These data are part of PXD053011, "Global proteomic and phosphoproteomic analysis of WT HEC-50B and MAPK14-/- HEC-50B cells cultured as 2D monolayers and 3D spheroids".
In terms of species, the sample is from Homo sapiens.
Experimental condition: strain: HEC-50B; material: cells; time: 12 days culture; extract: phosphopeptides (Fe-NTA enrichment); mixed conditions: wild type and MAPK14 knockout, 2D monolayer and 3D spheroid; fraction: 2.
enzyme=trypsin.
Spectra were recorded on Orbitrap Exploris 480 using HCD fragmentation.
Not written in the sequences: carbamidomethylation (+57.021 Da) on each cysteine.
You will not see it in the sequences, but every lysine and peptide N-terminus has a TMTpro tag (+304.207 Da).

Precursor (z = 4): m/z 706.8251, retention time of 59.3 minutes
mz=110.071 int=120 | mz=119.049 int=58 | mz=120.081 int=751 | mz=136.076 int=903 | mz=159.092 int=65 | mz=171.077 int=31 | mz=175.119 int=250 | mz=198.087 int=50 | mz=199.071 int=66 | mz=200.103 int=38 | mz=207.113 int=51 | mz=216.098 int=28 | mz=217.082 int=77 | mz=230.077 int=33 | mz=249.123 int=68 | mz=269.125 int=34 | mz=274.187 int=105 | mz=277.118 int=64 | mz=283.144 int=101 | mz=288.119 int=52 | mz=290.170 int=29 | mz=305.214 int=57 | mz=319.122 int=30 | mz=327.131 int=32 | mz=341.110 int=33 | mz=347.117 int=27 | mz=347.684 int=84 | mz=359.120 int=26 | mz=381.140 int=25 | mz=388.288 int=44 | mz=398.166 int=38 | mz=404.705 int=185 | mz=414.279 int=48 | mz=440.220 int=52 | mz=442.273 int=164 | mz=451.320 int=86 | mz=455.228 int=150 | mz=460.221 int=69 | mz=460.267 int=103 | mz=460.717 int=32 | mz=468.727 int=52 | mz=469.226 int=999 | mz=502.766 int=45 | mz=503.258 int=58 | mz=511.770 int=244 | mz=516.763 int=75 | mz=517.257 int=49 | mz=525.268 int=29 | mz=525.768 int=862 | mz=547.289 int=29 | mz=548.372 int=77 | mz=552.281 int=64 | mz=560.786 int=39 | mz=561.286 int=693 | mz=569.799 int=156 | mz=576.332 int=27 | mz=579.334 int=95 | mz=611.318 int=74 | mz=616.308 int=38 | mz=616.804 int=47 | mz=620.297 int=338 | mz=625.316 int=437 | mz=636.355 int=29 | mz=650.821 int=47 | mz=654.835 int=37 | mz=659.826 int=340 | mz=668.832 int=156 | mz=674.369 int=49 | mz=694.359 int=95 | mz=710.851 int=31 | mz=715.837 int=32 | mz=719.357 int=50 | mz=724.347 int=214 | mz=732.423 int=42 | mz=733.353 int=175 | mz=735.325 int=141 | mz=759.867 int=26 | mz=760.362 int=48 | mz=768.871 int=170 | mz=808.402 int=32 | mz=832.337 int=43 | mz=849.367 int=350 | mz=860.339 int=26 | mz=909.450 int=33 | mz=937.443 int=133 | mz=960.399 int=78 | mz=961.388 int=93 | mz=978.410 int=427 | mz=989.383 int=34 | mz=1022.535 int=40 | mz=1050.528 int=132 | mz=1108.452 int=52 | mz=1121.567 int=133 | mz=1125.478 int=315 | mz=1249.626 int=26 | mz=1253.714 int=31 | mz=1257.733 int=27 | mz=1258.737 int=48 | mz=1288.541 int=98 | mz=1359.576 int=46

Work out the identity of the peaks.
110.07  imm. H
120.08  imm. F
136.08  imm. Y
159.09  imm. W
175.12  y1+
198.09  internal QS-H2O
199.07  internal SE-H2O
200.10  internal AQ
216.10  internal QS
217.08  internal SE
230.08  internal DN
249.12  internal FE-CO
274.19  y2+
277.12  internal FE
288.12  internal SEA
290.17  b2++
305.21  cleaved tag
319.12  internal CW-CO
341.11  internal DNE-H2O
347.12  internal CW
347.68  b3++
359.12  internal DNE
404.71  b4++
414.28  a1+
442.27  b1+
460.22  b5-H2O++
460.27  y3+
460.72  b5-NH3++
469.23  b5++
516.76  b6-H2O++
517.26  b6-NH3++
525.77  b6++
552.28  b7-H2O++
561.29  b7++
579.33  b2+
616.31  b8-H2O++
616.80  b8-NH3++
620.30  y4+
625.32  b8++
659.83  b9-H2O++
668.83  b9++
694.36  b3+
724.35  b10-H2O++
733.35  b10++
735.33  y5+
759.87  b11-H2O++
760.36  b11-NH3++
768.87  b11++
808.40  b4+
832.34  y6-NH3+
849.37  y6+
909.45  a5+
937.44  b5+
960.40  y7-H2O+
961.39  y7-NH3+
978.41  y7+
1022.54  a6+
1050.53  b6+
1108.45  y8-NH3+
1121.57  b7+
1125.48  y8+
1249.63  b8+
1288.54  y9+
1359.58  y10+

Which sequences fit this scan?
HHDNELAQSEAYFENDCWVR
Assignment confidence: secure
Could also be: -

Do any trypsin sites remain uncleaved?
Missed cleavages: none.